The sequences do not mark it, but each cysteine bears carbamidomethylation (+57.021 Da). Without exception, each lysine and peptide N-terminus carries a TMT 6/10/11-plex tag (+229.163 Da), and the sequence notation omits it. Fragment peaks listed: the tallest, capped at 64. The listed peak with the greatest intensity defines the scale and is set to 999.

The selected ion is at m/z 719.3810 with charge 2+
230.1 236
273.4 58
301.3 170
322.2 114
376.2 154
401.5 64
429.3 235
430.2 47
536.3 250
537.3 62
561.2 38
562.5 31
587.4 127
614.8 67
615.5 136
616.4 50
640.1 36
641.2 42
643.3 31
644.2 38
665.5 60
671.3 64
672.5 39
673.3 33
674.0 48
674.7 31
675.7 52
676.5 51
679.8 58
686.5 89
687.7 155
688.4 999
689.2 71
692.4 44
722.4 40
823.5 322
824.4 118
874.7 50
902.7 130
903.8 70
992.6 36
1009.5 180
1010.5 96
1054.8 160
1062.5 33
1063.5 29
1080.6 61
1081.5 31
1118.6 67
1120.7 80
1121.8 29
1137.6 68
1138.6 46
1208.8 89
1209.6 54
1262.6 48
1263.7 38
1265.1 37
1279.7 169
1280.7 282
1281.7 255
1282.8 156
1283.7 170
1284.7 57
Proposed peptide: AQWTGECK
Reliability: 0.99
Modified residues: only the fixed ones | Molecular formula: C57[13C]8H102N14[15N]2O18S | Monoisotopic mass: 1436.7488 Da | Precursor mass error: -0.9 ppm | Intensity explained: 54% | Bonds covered: 7 of 7 | Organism: Pelagomonas calceolata | Precursor neutral mass: 1436.747 Da | Order not fixed by the main ion series: none
Annotation: a1 (273.4), b1 (301.3), y1 (376.2), a2 (401.5), b2 (429.3), b2 iso1 (430.2), y2 (536.3), y2 iso1 (537.3), a3 (587.4), b3 (615.5), b3 iso1 (616.4), y3 (665.5), a4 (688.4), y4 (722.4), y5 (823.5), y5 iso1 (824.4), b6 (902.7), b6 iso1 (903.8), y6-NH3 (992.6), y6 (1009.5), y6 iso1 (1010.5), b7 (1062.5), y7-NH3 (1120.7), y7-NH3 iso1 (1121.8), y7 (1137.6), y7 iso1 (1138.6)

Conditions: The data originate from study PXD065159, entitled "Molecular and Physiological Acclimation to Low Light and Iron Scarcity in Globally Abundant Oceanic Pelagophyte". Biological source: Pelagomonas calceolata. Recorded for this sample: strain: CCMP1756; material: cells; medium: Aquil synthetic seawater; mixed conditions: iron replete, deplete and resupply at high and low light, day and night, plus pooled reference; fraction: 9. Protease: trypsin. Acquisition: CID on LTQ Orbitrap Velos. Fragment tolerance: 0.5 m/z.